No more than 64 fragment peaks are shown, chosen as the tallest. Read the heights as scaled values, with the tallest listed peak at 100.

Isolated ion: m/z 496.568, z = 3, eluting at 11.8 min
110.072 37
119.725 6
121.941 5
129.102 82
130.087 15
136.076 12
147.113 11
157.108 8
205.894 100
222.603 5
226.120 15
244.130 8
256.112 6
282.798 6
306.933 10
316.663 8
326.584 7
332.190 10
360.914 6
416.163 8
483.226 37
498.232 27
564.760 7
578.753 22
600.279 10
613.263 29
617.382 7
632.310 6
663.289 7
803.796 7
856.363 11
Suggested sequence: RPEDDKDHYANK - strong
Modifications: none
Molecular formula: C62H94N20O23
Matched intensity: 52%
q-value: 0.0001
Source protein: DNA-directed RNA polymerase subunit beta (PF1564, Q8U0M3)
Location: 332-343
Protein's organism: Pyrococcus furiosus
Ions assigned:
110.072 37 immonium H
119.725 6 none
121.941 5 none
129.102 82 y1-H2O+
130.087 15 y1-NH3+
136.076 12 immonium Y
147.113 11 y1+
157.108 8 none
205.894 100 none
222.603 5 none
226.120 15 none
244.130 8 y2-NH3+
256.112 6 none
282.798 6 none
306.933 10 none
316.663 8 y5++
326.584 7 none
332.190 10 y3+
360.914 6 none
416.163 8 none
483.226 37 none
498.232 27 b4+
564.760 7 none
578.753 22 b9++
600.279 10 none
613.263 29 b5+
617.382 7 none
632.310 6 y5+
663.289 7 none
803.796 7 none
856.363 11 b7+

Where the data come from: The sample was sourced from Pyrococcus furiosus. Proteins were proteolysed with trypsin. MS instrument: Q Exactive HF.